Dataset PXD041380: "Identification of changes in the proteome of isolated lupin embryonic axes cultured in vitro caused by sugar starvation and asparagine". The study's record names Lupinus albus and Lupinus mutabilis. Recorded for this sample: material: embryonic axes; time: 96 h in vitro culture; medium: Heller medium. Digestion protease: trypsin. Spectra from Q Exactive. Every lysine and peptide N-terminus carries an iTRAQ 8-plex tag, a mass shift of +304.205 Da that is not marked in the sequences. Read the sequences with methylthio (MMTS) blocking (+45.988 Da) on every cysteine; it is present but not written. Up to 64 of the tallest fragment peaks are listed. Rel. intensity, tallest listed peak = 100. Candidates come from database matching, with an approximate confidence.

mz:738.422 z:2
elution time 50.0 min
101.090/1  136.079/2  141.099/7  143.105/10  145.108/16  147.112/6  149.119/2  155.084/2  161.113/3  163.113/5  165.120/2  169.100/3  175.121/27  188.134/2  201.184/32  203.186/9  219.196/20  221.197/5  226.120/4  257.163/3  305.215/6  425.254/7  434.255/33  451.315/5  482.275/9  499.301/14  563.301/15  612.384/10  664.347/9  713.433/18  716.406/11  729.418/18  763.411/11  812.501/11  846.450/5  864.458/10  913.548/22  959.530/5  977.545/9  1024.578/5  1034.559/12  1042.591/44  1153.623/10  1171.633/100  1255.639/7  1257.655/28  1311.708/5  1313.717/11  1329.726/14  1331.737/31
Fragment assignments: 175.121 y1, 226.120 GPA internal, 257.163 y2-NH3, 305.215 cleaved tag, 425.254 y4-NH3, 434.255 b1, 482.275 y5-NH3, 499.301 y5, 563.301 b2, 612.384 y6, 664.347 b3, 713.433 y7, 729.418 parent-H2O++, 763.411 b4, 812.501 y8, 846.450 b5-H2O, 864.458 b5, 913.548 y9, 959.530 b6-H2O, 977.545 b6, 1024.578 y10-H2O, 1034.559 b7, 1042.591 y10
Best hit: EETVTLGPAVR
Posterior probability: 0.99
Elemental formula: C57[13C]7H110N17[15N]O21
Share of listed intensity explained: 47%
Bonds covered: 8 of 10
Measured neutral mass: 1474.829 Da
Stretches of unproven order: P8-V10